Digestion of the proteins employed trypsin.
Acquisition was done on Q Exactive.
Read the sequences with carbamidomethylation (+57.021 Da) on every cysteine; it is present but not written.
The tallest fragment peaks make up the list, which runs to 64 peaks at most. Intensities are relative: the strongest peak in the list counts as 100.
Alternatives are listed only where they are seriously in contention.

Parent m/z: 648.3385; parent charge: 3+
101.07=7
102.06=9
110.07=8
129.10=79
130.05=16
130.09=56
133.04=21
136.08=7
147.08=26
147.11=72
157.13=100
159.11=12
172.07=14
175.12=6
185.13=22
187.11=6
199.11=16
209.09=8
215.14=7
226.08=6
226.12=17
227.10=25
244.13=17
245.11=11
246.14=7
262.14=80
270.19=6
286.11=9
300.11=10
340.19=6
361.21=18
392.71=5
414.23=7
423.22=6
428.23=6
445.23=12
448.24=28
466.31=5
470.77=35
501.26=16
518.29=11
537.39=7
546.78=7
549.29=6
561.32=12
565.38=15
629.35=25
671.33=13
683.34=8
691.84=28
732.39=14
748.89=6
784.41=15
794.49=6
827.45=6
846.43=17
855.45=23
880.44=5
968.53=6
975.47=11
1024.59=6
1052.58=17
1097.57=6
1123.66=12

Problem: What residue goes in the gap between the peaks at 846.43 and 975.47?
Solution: A residue mass of 129.04, that of glutamate (E), matches the observed gap of 129.04.

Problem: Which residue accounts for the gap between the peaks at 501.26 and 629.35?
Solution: The residue mass of lysine (K) is 128.09, which matches the gap of 128.09.

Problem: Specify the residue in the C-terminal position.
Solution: The residue is lysine (K).

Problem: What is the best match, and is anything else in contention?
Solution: {"ALCRKPEIENGNLSVDK": "99%"}

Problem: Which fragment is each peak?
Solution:
  102.06 imm. E
  129.10 y_1-H2O
  130.09 y_1-NH3
  133.04 imm. C(cam)
  147.11 y_1
  157.13 a_2
  159.11 internal SV-CO
  172.07 internal NG
  185.13 b_2
  187.11 internal SV
  199.11 internal PE-CO
  209.09 internal PE-H2O
  227.10 internal PE
  244.13 y_2-H2O
  245.11 y_2-NH3
  262.14 y_2
  286.11 internal NGN
  340.19 internal PEI
  361.21 y_3
  428.23 b_7 2+
  445.23 internal CRK
  448.24 y_4
  501.26 b_4
  549.29 b_9 2+
  561.32 y_5
  629.35 b_5
  683.34 b_12-NH3 2+
  691.84 b_12 2+
  732.39 y_7
  827.45 a_7
  846.43 y_8
  855.45 b_7
  968.53 b_8
  975.47 y_9
  1097.57 b_9

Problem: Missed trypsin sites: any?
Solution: After R4; 1 in total.

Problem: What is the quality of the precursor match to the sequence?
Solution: The theoretical m/z is 648.3387, which gives an error of -0.3 ppm.

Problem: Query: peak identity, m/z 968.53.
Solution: Ion b_8 is the peak at m/z 968.53: the first 8 residues (ALCRKPEI), charge 1+.

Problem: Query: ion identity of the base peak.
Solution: The identity of the m/z 157.13 peak is a_2: the first 2 residues (AL), charge 1+, minus CO.